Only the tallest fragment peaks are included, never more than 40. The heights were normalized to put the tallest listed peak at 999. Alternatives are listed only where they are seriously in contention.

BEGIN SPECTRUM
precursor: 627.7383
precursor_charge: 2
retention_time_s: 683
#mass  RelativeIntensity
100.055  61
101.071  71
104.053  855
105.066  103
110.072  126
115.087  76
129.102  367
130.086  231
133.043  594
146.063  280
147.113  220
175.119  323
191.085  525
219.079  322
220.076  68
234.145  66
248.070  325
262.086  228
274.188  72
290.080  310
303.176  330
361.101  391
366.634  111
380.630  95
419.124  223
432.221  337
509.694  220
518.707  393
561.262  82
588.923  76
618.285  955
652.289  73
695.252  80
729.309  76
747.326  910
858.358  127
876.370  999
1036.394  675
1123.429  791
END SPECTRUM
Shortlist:
* MSC(cam)EEGEEQR | confident
Modified residues: carbamidomethylation on C3
Intensity explained: 83%
Bonds covered: 9 of 9
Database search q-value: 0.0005
Neutral mass: 1253.462 Da
Stretches of unproven order: none
Peak labels:
101.071	immonium Q
104.053	immonium M
133.043	immonium C(cam)
175.119	y(1)
191.085	a(2)
219.079	b(2)
220.076	internal SC(cam)-28
248.070	internal SC(cam)
262.086	internal C(cam)E-28
290.080	internal C(cam)E
303.176	y(2)
361.101	b(3)-18
419.124	internal C(cam)EE
432.221	y(3)
509.694	y(8)-18^2
518.707	y(8)^2
561.262	y(4)
618.285	y(5)
729.309	y(6)-18
747.326	y(6)
858.358	y(7)-18
876.370	y(7)
1036.394	y(8)
1123.429	y(9)

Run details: Taxon: Methylocystis hydrogenophila. Recorded for this sample: strain: SC2; material: cells. Proteins were cut into peptides with trypsin. Measured on Q Exactive.